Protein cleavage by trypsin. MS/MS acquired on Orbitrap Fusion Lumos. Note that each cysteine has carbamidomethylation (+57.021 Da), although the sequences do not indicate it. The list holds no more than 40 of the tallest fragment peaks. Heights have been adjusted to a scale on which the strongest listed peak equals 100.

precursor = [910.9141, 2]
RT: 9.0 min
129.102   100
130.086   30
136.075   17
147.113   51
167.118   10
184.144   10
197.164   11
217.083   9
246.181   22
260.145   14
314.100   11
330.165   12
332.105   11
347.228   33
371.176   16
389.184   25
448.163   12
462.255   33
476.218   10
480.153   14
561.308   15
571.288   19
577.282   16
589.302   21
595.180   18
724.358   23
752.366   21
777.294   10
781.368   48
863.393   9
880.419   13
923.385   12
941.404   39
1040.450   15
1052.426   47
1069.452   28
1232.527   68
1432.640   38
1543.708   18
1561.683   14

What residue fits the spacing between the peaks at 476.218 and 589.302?
A difference of 113.084 is observed; it matches leucine or isoleucine (L/I), residue mass 113.084.

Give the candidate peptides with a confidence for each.
KMESLYQCGFDDTVK
Assignment confidence: 0.99

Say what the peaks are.
y1-18 129.102
y1-17 130.086
imm. Y 136.075
y1 147.113
internal ES 217.083
y2 246.181
b2 260.145
internal ESL 330.165
y3 347.228
b3-18 371.176
b3 389.184
y4 462.255
b4 476.218
internal CGFD 480.153
a5 561.308
b5-18 571.288
y5 577.282
b5 589.302
y6 724.358
b6 752.366
y7 781.368
b7-17 863.393
b7 880.419
y8-18 923.385
y8 941.404
b8 1040.450
y9-17 1052.426
y9 1069.452
y10 1232.527
y12 1432.640
y13 1561.683

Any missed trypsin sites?
1 missed, following K1.